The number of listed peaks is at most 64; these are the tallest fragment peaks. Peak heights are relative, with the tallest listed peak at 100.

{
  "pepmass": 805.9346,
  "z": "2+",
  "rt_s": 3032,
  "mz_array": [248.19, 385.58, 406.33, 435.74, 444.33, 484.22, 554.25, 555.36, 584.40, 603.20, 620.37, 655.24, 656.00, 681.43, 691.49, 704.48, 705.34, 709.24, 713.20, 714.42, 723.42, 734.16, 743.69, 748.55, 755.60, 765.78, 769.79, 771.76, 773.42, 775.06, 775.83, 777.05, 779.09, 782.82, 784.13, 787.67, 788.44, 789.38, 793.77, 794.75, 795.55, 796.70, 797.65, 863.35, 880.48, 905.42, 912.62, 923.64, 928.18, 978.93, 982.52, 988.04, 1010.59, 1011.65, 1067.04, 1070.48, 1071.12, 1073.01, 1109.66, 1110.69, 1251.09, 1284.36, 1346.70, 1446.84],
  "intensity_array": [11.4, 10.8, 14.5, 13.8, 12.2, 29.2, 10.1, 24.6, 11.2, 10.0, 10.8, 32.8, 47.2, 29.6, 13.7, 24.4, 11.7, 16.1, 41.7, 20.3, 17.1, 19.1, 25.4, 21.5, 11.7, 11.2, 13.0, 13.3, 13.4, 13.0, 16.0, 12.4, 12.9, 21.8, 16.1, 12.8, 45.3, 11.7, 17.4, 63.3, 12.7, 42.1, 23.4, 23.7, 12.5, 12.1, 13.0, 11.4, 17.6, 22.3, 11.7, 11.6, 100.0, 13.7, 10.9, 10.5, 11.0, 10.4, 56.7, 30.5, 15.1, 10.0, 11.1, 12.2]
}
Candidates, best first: {"SVDTVVFDKTGTLTK": "secure, 99%"}
Modified residues: none
Chemical formula: C71H119N17O25
Error: -1.0 ppm
Intensity explained: 37%
Backbone bonds with an ion: 6 of 14
Identified fragments: 248.19 (y2) | 444.33 (y4-18) | 484.22 (b5-18) | 555.36 (y10^2) | 620.37 (y6) | 655.24 (y12^2) | 713.20 (y13^2) | 748.55 (y7 or b7) | 796.70 (precursor-18^2) | 863.35 (b8 or y8) | 1010.59 (y9) | 1011.65 (y9 M+1) | 1109.66 (y10) | 1110.69 (y10 M+1) | 1346.70 (b13-17) | 1446.84 (b14-18)

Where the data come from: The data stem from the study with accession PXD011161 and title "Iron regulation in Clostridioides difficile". Origin (species): Clostridioides difficile 050-P50-2011. Sample details: material: cells (cytoplasmic proteome); genotype: wild type; treatment: low iron; dose: 0.2 µM iron; time: exponential growth phase; medium: Clostridium difficile minimal medium (CDMM). The sample was digested using trypsin. Recorded with CID fragmentation (instrument: LTQ Orbitrap Elite). Low-resolution MS/MS; allow 0.5 m/z on fragment masses.